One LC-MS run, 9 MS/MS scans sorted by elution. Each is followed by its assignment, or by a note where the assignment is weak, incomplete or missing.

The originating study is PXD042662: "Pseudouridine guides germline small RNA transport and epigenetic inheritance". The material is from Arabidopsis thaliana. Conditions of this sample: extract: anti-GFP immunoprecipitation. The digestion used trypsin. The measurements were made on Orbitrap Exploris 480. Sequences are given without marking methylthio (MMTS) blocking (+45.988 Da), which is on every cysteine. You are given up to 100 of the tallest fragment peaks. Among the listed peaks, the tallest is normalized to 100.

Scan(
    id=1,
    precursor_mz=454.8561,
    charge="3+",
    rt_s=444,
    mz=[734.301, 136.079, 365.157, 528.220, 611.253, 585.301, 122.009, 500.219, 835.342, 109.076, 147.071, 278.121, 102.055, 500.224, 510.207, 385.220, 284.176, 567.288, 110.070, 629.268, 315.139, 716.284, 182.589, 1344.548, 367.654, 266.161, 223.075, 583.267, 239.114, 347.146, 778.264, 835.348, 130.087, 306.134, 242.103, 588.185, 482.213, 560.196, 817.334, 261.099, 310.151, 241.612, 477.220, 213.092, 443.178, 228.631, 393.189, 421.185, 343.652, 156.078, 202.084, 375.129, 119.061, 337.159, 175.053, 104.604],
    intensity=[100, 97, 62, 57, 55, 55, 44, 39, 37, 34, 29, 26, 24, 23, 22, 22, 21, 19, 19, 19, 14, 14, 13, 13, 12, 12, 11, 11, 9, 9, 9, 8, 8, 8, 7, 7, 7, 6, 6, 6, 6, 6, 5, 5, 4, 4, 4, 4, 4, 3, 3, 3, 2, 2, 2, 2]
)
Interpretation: [Delta:H(2)C(2)]-HNSYTCEATHK
Chance of being right: 90%
Not ruled out: n/a
Calculated monoisotopic mass: 1361.5493 Da
Error: -2.0 ppm
Bond coverage: 8 of 10
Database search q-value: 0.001
Order not fixed by the main ion series: H1-N2, H10-K11
Peak labels: y6 (734.30); b3 (365.16); b4 (528.22); b5-H2O (611.25); y5 (585.30); y7 (835.34); b2 (278.12); E immonium (102.06); a4 (500.22); b4-H2O (510.21); y3 (385.22); y2 (284.18); y5-H2O (567.29); H immonium (110.07); b5 (629.27); b5²⁺ (315.14); y6-H2O (716.28); y6²⁺ (367.65); y2-H2O (266.16); TH internal (239.11); b3-H2O (347.15); b6 (778.26); y1-NH3 (130.09); b5-H2O²⁺ (306.13); y7-H2O (817.33); b2-NH3 (261.10); ATH internal (310.15); y4²⁺ (228.63); NS internal (202.08); a3 (337.16)

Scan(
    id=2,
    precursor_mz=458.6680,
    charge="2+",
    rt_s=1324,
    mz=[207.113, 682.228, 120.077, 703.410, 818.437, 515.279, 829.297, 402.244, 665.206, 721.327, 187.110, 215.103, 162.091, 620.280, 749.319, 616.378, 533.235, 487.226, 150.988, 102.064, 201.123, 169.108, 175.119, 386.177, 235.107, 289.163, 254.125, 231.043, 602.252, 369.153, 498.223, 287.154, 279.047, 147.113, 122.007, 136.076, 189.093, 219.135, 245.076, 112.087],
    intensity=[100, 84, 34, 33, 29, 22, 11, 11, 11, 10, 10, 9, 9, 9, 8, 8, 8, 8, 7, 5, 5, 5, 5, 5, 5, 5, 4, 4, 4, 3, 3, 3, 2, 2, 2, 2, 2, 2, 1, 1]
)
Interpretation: SFNRN[Deamidated]EC
Chance of being right: 60%
Not ruled out: SFN[Deamidated]RNEC, probability 40%
Same sequence; the site is what is uncertain.
Peak labels, assuming the first: a2 (207.11); y5 (682.23); y6 (829.30); y5-NH3 (665.21); a6 (721.33); b5 (620.28); b6 (749.32); NRN[Deamidated] internal (386.18); b2 (235.11); y2-H2O (279.05); N[Deamidated]E internal (245.08); R-NH3 immonium (112.09)

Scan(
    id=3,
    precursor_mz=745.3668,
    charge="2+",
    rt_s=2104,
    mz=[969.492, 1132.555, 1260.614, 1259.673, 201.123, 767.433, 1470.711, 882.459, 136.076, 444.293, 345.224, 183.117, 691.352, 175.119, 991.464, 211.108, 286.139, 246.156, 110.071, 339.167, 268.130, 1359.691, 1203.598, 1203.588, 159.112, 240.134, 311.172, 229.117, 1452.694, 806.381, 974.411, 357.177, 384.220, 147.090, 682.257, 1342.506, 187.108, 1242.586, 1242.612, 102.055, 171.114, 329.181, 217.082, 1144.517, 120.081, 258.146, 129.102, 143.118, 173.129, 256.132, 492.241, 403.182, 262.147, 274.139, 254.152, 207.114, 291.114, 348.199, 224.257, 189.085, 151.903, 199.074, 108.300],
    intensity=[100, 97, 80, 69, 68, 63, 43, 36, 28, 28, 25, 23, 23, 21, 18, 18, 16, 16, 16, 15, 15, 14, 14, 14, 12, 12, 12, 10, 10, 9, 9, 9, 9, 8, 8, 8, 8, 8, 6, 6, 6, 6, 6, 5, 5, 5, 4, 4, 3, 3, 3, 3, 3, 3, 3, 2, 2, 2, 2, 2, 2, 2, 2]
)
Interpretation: EVGAYSDHWVVAR with an M+1 precursor
Chance of being right: 99%
Not ruled out: n/a
Molecular formula: C67H97N19O20
Calculated monoisotopic mass: 1487.7157 Da
Bond coverage: 11 of 12
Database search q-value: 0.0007
Order not fixed by the main ion series: H8-W9
Peak labels: y8 (969.49); y9 (1132.56); y11 (1260.61); a2 (201.12); y6 (767.43); y7 (882.46); Y immonium (136.08); y4 (444.29); y3 (345.22); y1 (175.12); b2-H2O (211.11); b3 (286.14); y2 (246.16); H immonium (110.07); b4-H2O (339.17); b3-H2O (268.13); y12 (1359.69); y10 (1203.59); b2 (229.12); b4 (357.18); y6²⁺ (384.22); y11-H2O (1242.61); a1 (102.06); VA internal (171.11); a4 (329.18); b10 (1144.52); a3 (258.15); VA-CO internal (143.12)

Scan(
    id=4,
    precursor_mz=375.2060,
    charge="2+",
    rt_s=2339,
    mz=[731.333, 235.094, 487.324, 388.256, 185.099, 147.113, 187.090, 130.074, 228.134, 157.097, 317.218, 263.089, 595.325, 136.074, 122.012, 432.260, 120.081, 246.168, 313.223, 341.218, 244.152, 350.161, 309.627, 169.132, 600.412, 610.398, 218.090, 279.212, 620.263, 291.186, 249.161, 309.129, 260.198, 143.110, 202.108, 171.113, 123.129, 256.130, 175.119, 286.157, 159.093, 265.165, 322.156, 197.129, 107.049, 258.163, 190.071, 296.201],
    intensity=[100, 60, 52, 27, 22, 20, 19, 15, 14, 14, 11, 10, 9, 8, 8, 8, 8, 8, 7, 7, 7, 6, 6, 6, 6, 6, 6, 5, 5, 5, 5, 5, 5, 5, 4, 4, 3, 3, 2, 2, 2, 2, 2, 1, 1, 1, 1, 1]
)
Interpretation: CLVAGLK
Chance of being right: 99%
Not ruled out: n/a
Molecular formula: C32H60N8O8S2
Calculated monoisotopic mass: 748.3976 Da
Error: -0.1 ppm
Bond coverage: 6 of 6
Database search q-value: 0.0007
Order not fixed by the main ion series: none
Peak labels: a2 (235.09); y5 (487.32); y4 (388.26); y1 (147.11); VAG internal (228.13); y3 (317.22); b2 (263.09); LVAG internal (341.22); y6 (600.41); y2 (260.20)

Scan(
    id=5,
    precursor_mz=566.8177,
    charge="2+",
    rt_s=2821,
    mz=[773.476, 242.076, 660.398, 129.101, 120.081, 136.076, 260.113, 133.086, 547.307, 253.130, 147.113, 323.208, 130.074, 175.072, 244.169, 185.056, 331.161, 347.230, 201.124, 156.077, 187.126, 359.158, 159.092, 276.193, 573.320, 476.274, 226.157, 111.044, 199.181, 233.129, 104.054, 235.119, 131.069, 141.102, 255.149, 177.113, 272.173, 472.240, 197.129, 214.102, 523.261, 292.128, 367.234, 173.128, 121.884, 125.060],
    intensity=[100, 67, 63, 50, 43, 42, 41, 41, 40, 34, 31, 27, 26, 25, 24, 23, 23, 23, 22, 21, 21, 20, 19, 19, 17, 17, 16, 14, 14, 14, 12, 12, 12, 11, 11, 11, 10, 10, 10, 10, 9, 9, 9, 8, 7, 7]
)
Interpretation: DSGVILAESLK with an M+1 precursor
Chance of being right: 99%
Not ruled out: n/a
Molecular formula: C49H86N12O18
Calculated monoisotopic mass: 1130.6183 Da
Bond coverage: 6 of 10
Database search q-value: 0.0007
Order not fixed by the main ion series: D1-V4, S9-L10
Peak labels: y7 (773.48); b3-H2O (242.08); y6 (660.40); y1-H2O (129.10); y5 (547.31); y1 (147.11); a2 (175.07); b2-H2O (185.06); a4 (331.16); y3 (347.23); b4 (359.16); y4 (476.27); b5 (472.24)

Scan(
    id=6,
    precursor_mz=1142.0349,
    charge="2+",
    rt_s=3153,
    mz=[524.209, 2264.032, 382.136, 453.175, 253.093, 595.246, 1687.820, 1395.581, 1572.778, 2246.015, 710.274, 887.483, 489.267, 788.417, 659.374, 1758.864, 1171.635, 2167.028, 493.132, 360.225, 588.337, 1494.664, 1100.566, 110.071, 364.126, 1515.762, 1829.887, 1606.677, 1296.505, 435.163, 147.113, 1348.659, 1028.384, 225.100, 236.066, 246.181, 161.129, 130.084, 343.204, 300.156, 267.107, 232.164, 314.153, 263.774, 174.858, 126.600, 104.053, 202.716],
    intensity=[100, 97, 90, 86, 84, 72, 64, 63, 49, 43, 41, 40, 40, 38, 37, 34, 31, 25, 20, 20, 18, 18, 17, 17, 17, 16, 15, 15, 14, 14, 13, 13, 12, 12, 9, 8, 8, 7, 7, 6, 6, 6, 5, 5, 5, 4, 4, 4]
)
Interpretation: DHEAAAN[Deamidated]GNTEANVVEAVENVK with an M+1 precursor
Chance of being right: 90%
Not ruled out: n/a
Molecular formula: C93H148N28O39
Calculated monoisotopic mass: 2281.0458 Da
Bond coverage: 18 of 21
Order not fixed by the main ion series: N9-E11, A12-N13
Peak labels: b5 (524.21); b3 (382.14); b4 (453.18); b2 (253.09); b6 (595.25); y16 (1687.82); b14 (1395.58); y15 (1572.78); b7 (710.27); y8 (887.48); y4 (489.27); y7 (788.42); y6 (659.37); y17 (1758.86); y11 (1171.64); y21 (2167.03); y3 (360.23); y5 (588.34); b15 (1494.66); H immonium (110.07); b3-H2O (364.13); y14 (1515.76); y18 (1829.89); b16-NH3 (1606.68); b13 (1296.51); b4-H2O (435.16); y1 (147.11); a2 (225.10); y2 (246.18); y1-NH3 (130.08); VEA internal (300.16); HE internal (267.11)

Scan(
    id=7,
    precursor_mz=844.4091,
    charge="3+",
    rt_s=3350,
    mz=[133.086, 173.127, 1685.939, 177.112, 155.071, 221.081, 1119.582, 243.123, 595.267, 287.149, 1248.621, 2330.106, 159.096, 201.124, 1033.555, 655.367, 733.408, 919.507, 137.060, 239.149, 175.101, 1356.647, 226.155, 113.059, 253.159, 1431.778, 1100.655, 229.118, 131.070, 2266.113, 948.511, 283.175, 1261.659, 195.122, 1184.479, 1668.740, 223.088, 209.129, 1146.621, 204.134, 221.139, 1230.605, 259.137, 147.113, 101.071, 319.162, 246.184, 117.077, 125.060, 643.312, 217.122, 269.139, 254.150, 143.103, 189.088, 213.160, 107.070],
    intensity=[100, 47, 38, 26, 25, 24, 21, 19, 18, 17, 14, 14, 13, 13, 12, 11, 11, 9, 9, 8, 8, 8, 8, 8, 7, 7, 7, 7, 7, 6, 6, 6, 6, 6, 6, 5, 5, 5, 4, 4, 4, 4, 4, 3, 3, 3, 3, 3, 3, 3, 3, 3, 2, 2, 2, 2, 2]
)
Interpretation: SLGDM[Oxidation]NDNHVGIDINSVDSVVSVK with an M+1 precursor
Chance of being right: 90%
Not ruled out: n/a
Molecular formula: C104H172N30O41S
Calculated monoisotopic mass: 2529.2017 Da
Bond coverage: 9 of 23
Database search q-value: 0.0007
Order not fixed by the main ion series: S1-L2, G3-V10, G11-I12, S16-V17, D18-S22
Peak labels: a2 (173.13); y22 (2330.11); b2 (201.12); y10 (1033.56); y7 (733.41); y9 (919.51); y14 (1431.78); y22-CH4SO (2266.11); y12 (1261.66); y11 (1146.62); y1 (147.11); y2 (246.18)

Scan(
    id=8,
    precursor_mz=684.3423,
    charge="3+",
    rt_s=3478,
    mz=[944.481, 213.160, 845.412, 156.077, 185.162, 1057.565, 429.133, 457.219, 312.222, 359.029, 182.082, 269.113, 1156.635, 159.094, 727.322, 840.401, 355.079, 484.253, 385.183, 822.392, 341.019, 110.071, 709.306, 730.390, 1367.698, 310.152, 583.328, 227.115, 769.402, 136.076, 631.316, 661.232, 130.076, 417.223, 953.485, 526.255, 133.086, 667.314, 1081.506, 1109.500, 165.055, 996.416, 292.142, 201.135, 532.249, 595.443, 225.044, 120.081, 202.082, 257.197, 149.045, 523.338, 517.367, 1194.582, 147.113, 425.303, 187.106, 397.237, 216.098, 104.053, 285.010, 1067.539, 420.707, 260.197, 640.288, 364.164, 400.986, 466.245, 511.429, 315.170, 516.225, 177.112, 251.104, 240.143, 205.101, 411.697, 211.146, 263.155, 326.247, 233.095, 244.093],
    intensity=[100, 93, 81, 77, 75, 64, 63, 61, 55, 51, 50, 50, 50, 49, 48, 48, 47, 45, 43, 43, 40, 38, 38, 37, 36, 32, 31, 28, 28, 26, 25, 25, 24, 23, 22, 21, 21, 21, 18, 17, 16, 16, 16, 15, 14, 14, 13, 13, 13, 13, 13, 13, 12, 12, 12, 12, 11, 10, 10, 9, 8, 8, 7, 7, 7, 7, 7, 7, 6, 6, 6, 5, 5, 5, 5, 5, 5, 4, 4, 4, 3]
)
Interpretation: WHKSSWFHLLSASYDGK with an M+2 precursor
Chance of being right: 40%
Not ruled out: n/a
Peak labels: W immonium (159.09); y7 (727.32); y8 (840.40); y8-H2O (822.39); H immonium (110.07); y7-H2O (709.31); Y immonium (136.08); y9 (953.49); F immonium (120.08); y1 (147.11); y2-NH3 (187.11); y8²⁺ (420.71); y6 (640.29); y7²⁺ (364.16); y8-H2O²⁺ (411.70)

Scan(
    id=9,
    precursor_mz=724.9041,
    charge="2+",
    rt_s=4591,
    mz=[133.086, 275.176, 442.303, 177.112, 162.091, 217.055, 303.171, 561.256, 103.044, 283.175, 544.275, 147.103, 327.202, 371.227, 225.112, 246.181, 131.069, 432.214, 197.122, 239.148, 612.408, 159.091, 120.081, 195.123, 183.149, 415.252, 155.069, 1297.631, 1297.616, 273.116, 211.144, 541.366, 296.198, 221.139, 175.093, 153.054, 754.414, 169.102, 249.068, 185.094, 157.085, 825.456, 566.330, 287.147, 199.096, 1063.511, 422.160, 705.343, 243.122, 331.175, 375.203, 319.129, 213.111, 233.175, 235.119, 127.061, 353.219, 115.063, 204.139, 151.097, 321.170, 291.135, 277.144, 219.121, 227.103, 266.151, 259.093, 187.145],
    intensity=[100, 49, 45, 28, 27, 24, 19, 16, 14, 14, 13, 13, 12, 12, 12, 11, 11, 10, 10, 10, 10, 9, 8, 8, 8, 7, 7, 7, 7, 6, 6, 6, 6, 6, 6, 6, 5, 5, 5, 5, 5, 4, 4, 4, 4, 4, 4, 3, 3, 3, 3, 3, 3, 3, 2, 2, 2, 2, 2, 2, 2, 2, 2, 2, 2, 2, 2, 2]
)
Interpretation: [Delta:H(2)C(2)]-IYEEYLAVPVVK
Chance of being right: 90%
Not ruled out: n/a
Calculated monoisotopic mass: 1447.7963 Da
Error: -1.8 ppm
Bond coverage: 7 of 11
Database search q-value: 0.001
Order not fixed by the main ion series: I1-Y2, Y5-L6, P9-V10, V11-K12
Peak labels: a2 (275.18); y4 (442.30); b2 (303.17); b4 (561.26); y2 (246.18); b3 (432.21); y6 (612.41); y5 (541.37); VPV internal (296.20)